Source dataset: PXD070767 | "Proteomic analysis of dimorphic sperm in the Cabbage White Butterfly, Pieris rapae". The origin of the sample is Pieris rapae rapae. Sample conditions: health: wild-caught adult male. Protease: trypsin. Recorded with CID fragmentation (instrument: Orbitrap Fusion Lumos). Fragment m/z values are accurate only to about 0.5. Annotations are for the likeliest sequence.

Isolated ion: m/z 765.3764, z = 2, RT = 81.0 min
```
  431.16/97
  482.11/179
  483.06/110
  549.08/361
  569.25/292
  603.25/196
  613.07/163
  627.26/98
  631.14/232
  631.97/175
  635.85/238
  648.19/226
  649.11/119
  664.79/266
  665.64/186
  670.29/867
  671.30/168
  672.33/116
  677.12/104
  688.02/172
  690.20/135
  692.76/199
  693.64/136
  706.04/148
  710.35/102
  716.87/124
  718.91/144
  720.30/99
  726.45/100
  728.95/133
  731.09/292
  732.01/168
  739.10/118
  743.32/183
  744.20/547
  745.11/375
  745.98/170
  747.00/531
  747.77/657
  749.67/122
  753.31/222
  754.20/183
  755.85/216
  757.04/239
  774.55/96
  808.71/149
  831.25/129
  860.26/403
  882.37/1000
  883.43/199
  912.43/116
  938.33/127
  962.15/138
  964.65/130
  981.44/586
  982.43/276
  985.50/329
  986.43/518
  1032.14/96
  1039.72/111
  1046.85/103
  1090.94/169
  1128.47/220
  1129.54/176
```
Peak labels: y8 = 882.37; y6 = 670.29; y9 = 981.44; b7-17 = 744.20; b8 = 860.26; b5 = 549.08; y5 = 569.25; y9 isotope = 982.43; b6-17 = 631.14; b6 = 648.19; y10 = 1128.47; y8 isotope = 883.43; b7-18 = 743.32; y4 = 482.11; y10 isotope = 1129.54; y6 isotope = 671.30; b6 isotope = 649.11
Possible sequences: {"DGDNFVLVTSSTFK": "90%"}
Elemental formula: C68H104N16O24
Precursor mass error: -1.8 ppm
Share of listed intensity explained: 41%
Observed mass: 1528.738 Da